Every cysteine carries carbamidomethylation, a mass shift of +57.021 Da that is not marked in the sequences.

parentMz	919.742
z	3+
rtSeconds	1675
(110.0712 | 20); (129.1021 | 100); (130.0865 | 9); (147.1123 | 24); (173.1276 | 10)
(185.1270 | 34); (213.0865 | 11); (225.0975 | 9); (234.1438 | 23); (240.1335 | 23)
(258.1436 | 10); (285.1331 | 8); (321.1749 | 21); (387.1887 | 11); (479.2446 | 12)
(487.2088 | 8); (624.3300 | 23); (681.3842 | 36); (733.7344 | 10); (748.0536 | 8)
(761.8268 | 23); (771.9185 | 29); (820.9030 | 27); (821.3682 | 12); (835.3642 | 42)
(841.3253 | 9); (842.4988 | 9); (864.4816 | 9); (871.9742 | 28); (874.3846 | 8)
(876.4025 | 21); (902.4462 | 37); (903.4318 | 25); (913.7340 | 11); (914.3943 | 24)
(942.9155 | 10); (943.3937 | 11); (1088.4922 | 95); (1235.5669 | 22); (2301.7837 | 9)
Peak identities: 147.1123 -> y1, 234.1438 -> y2, 321.1749 -> y3, 479.2446 -> y5, 876.4025 -> y8, 1088.4922 -> y10, 874.3846 -> y15²⁺, 942.9155 -> y16²⁺, 258.1436 -> b2, 387.1887 -> b3, 761.8268 -> b12²⁺, 835.3642 -> b13²⁺, 129.1021 -> y1-H2O, 130.0865 -> y1-NH3, 487.2088 -> y9-H2O²⁺, 240.1335 -> b2-H2O, 913.7340 -> precursor-H2O³⁺, 213.0865 -> int PD, 225.0975 -> int SH, 285.1331 -> int HF, 110.0712 -> immonium H
Assignment: KEELEEDHKCSHFPDFSYSASSK
Confidence: near certain
Mods: only the fixed ones | Formula: C119H173N31O43S | Calculated mass: 2756.2024 Da | Intensity explained: 58% | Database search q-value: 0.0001 | From protein: HMG box transcription factor BBX (BBX, Q8WY36) | Protein positions: 394-416 | Precursor neutral mass: 2756.204 Da

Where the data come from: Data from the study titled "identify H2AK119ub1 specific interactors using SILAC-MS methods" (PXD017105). The sample comes from Homo sapiens. Recorded for this sample: strain: HEK293T; material: nuclear extract pull-down; extract: mononucleosome pull-down, in-gel digest; bait: H2AK119ub1 mononucleosome and unmodified H2A mononucleosome mixed. Digested with trypsin. Spectra were acquired by HCD fragmentation; the instrument was Q Exactive.